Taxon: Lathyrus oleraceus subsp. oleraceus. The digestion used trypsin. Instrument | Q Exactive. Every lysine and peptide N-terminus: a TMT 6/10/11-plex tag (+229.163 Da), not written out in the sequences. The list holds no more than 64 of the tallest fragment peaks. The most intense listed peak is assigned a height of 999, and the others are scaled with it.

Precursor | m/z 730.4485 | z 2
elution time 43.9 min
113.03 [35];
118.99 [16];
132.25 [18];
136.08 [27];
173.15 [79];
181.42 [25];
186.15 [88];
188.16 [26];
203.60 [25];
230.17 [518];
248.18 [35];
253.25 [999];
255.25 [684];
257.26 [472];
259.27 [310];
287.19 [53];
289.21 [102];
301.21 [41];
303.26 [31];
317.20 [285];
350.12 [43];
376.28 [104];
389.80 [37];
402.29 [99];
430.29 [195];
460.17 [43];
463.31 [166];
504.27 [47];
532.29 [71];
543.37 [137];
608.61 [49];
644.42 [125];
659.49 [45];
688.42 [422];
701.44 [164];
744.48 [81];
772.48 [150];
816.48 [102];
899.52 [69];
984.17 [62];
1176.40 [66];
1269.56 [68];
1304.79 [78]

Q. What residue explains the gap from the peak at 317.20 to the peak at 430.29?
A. The observed gap, 113.09, agrees with the residue mass of leucine or isoleucine (L/I), 113.08.

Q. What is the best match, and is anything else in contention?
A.
1. SILTGAPQSK - confident

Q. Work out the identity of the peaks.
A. 376.28 y1, 463.31 y2, 688.42 y4, 816.48 y6, 317.20 b1, 430.29 b2, 543.37 b3, 644.42 b4, 701.44 b5, 772.48 b6, 899.52 y7-H2O, 289.21 a1, 402.29 a2, 744.48 a6, 230.17 tag ion

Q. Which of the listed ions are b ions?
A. b1, b2, b3, b4, b5 and b6.

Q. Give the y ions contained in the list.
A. y1, y2, y4 and y6.